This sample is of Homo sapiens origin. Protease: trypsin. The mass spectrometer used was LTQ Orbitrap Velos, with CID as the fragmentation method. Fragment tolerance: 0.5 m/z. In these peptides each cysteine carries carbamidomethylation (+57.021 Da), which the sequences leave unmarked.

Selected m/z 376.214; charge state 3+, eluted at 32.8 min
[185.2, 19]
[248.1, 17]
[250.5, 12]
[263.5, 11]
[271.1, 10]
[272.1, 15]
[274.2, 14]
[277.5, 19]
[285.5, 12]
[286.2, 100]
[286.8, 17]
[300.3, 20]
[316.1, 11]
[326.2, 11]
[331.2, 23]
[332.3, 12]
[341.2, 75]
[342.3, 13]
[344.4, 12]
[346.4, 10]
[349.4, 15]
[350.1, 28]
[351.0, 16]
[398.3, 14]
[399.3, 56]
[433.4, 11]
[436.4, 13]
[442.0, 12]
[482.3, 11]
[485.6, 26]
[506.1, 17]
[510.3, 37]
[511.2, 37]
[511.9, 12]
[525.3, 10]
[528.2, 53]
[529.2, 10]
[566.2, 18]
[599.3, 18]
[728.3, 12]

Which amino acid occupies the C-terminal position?
That is arginine (R).

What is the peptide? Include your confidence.
YK[Label:13C(6)15N(2)]EVAELTR[Label:13C(6)15N(4)] [99%]

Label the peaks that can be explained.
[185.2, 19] [y1]
[248.1, 17] [n/a]
[250.5, 12] [n/a]
[263.5, 11] [n/a]
[271.1, 10] [n/a]
[272.1, 15] [a2]
[274.2, 14] [n/a]
[277.5, 19] [n/a]
[285.5, 12] [n/a]
[286.2, 100] [y2]
[286.8, 17] [n/a]
[300.3, 20] [n/a]
[316.1, 11] [n/a]
[326.2, 11] [n/a]
[331.2, 23] [n/a]
[332.3, 12] [n/a]
[341.2, 75] [n/a]
[342.3, 13] [n/a]
[344.4, 12] [n/a]
[346.4, 10] [n/a]
[349.4, 15] [n/a]
[350.1, 28] [n/a]
[351.0, 16] [n/a]
[398.3, 14] [n/a]
[399.3, 56] [y3]
[433.4, 11] [n/a]
[436.4, 13] [n/a]
[442.0, 12] [n/a]
[482.3, 11] [y8++]
[485.6, 26] [n/a]
[506.1, 17] [n/a]
[510.3, 37] [n/a]
[511.2, 37] [n/a]
[511.9, 12] [n/a]
[525.3, 10] [n/a]
[528.2, 53] [y4 or b4]
[529.2, 10] [n/a]
[566.2, 18] [n/a]
[599.3, 18] [b5 or y5]
[728.3, 12] [b6]

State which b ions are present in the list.
b6.

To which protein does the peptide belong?
Spectrin beta chain, non-erythrocytic 1 (SPTBN1, Q01082), residues 831 to 839.